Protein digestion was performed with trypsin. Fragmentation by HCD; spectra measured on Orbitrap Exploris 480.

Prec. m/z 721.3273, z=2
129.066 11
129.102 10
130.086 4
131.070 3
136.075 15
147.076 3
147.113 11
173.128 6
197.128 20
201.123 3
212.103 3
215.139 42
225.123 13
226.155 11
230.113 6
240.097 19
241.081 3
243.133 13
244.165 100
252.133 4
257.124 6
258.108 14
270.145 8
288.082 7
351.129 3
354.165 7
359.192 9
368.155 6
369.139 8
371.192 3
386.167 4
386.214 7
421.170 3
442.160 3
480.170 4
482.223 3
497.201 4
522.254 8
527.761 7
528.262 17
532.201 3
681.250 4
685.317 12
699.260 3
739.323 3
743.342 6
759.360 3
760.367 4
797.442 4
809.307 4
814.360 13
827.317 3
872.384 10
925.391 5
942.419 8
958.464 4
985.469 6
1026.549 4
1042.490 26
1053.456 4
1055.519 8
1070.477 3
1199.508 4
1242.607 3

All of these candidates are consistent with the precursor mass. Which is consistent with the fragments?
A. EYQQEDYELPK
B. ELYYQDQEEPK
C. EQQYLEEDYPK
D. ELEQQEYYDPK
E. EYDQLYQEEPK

D = ELEQQEYYDPK. b and y ion matches: 3 for A, 4 for B, 5 for C, 9 for D and 2 for E.

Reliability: 99%
Fragment ions: y1-H2O at 129.10, y1-NH3 at 130.09, imm(Y) at 136.08, y1 at 147.11, a2 at 215.14, b2-H2O at 225.12, y2-H2O at 226.16, int. EQ-CO at 230.11, int. EQ-H2O at 240.10, b2 at 243.13, y2 at 244.17, int. QQ at 257.12, int. EQ at 258.11, b3-H2O at 354.17, y3 at 359.19, int. EQQ-H2O at 368.16, int. LEQ at 371.19, int. EQQ at 386.17, int. QEY at 421.17, int. YYD at 442.16, b4-H2O at 482.22, y4 at 522.25, y5 at 685.32, b6-H2O at 739.32, y6 at 814.36, y7-NH3 at 925.39, y7 at 942.42, y8-NH3 at 1053.46, y8 at 1070.48